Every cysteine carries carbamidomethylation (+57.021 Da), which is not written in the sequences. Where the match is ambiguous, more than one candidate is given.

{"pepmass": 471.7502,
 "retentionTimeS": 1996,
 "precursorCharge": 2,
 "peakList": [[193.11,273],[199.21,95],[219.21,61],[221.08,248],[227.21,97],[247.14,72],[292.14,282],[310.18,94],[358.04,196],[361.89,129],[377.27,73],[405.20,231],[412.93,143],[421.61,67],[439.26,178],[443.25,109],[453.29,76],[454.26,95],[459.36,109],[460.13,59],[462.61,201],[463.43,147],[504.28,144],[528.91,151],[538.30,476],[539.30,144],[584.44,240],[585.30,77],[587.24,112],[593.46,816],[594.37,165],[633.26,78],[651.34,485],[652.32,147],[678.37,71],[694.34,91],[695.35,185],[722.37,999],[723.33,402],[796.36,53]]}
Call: GYALVEYK (99%)
PTMs: none | Formula: C45H67N9O13 | Backbone bonds with an ion: 7 of 7 | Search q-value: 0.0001 | From protein: RNA-binding protein 8A (CHLRE_12g526750v5, A8J5G1) | Taxon: Chlamydomonas reinhardtii | Observed mass: 941.486 Da | Order not shown by the fragments: none
Ion assignments:
y2 310.18
y3 439.26
y4 538.30
y5 651.34
y6 722.37
y6++ 361.89
y7++ 443.25
b2 221.08
b3 292.14
b4 405.20
b5 504.28
b7 796.36
a2 193.11
a4 377.27
p-H2O++ 462.61
y4 isotope 539.30
y5 isotope 652.32
y6 isotope 723.33

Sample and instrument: The analysed material came from Chlamydomonas reinhardtii. Co-fractionation mass spectrometry (CF-MS) of Chlamydomonas reinhardtii native protein extracts, used to find conserved plant protein complexes. Whole-organism extract of strain UTEX 90 was separated by size exclusion and by ion exchange chromatography. An attempted nuclear extract of the cell-wall-less strain UTEX 2337 was separated by size exclusion. Each fraction was analysed by LC-MS/MS. Experimental condition: run type: fraction series; material: whole cells; fraction: 50. Protease for the digest: trypsin. Fragmentation by CID. Expect fragment mass errors of up to 0.5 m/z.